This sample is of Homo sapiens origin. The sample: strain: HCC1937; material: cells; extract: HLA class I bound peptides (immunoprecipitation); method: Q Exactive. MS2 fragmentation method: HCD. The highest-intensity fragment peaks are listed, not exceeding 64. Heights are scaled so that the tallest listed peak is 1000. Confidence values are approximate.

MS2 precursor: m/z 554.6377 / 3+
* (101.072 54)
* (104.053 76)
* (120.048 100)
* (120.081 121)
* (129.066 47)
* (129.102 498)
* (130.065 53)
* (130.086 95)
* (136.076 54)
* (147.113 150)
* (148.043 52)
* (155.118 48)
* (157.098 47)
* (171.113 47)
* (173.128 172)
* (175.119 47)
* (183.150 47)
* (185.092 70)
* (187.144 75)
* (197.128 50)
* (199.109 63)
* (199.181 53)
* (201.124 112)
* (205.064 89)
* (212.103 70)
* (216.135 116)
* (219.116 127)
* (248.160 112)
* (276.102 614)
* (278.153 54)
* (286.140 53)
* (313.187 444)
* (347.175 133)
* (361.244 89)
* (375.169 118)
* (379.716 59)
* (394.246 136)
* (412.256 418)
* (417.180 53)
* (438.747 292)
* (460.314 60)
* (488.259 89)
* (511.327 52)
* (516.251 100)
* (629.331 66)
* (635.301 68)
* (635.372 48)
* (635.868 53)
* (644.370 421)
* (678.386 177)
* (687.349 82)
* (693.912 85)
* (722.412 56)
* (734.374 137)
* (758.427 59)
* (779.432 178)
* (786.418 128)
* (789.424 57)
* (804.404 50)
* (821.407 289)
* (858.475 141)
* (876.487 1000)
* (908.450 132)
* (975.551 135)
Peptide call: AGM[Oxidation]VPSKVPTSMVLTK (99%)
Molecular formula: C72H128N18O22S2; Monoisotopic mass: 1660.8892 Da; Precursor mass error: +1.2 ppm; Intensity explained: 74%; Backbone bonds with an ion: 11 of 15; Order taken from the database: A1-G2, P5-K7, S11-M12
Peak annotations:
* 101.07 = a2
* 104.05 = imm. M
* 129.07 = b2
* 129.10 = y1-18
* 130.09 = y1-17
* 147.11 = y1
* 157.10 = int. PS-28
* 171.11 = int. PT-28
* 185.09 = int. PS
* 197.13 = int. VP
* 199.11 = int. PT
* 205.06 = int. GM[Oxidation]
* 212.10 = b3-64
* 216.14 = int. SK
* 248.16 = y2
* 276.10 = b3
* 286.14 = int. PTS
* 313.19 = int. PSK
* 347.18 = a4
* 361.24 = y3
* 375.17 = b4
* 412.26 = int. VPSK
* 417.18 = int. PTSM
* 438.75 = y8^2+
* 460.31 = y4
* 516.25 = int. PTSMV
* 629.33 = int. PTSMVL
* 635.37 = y12-18^2+
* 635.87 = y12-18^2+ isotope
* 644.37 = y12^2+
* 678.39 = y6
* 687.35 = b7
* 693.91 = y13^2+
* 758.43 = a8
* 779.43 = y7
* 786.42 = b8
* 858.48 = y8-18
* 876.49 = y8
* 975.55 = y9